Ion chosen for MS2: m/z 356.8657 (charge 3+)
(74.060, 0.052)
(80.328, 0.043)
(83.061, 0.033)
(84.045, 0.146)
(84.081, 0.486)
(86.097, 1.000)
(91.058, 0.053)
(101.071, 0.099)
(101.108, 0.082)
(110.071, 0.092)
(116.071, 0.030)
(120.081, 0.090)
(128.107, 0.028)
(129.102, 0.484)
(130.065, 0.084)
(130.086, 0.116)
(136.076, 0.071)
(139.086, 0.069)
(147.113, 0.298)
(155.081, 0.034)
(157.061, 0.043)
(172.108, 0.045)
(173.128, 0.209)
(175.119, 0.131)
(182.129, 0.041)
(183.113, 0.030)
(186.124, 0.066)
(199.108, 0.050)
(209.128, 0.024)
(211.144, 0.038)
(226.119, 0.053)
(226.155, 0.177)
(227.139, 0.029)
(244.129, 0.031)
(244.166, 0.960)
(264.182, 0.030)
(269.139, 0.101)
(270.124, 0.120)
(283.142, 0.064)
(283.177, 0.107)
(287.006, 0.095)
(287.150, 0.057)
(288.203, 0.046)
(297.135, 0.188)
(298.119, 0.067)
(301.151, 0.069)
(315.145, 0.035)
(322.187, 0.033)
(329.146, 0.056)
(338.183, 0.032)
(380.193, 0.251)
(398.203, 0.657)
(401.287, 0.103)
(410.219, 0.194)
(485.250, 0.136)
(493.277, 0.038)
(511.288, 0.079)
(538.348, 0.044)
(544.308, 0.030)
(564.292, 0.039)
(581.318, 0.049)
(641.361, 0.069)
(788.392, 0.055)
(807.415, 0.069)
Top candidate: QWIPGKDPK [99%]
Modifications: none | Calculated mass: 1067.5764 Da | Mass error: -1.0 ppm | Explained intensity: 69% | Cleavages seen: 5 of 8 | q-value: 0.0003 | Observed mass: 1067.575 Da
Peak labels:
mz,ion
147.113,y1+
74.060,y1++
244.166,y2+
544.308,y5+
641.361,y6+
315.145,b2+
129.102,y1-H2O+
130.086,y1-NH3+
226.155,y2-H2O+
227.139,y2-NH3+
297.135,b2-H2O+
298.119,b2-NH3+
410.219,b3-H2O+
564.292,b5-H2O+
807.415,b7-H2O+
101.071,a1+
287.150,a2+
155.081,internal PG
186.124,internal GK
211.144,internal IP
244.129,internal KD
283.177,internal PGK
301.151,internal GKD
398.203,internal PGKD
84.045,immonium Q-NH3
84.081,immonium K-NH3
86.097,immonium L/I
101.108,immonium K

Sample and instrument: The sample is from Schistosoma mansoni. The sample: material: esophageal fragment; time: adult, 45 days after mouse infection. Proteins were subjected to digestion with trypsin.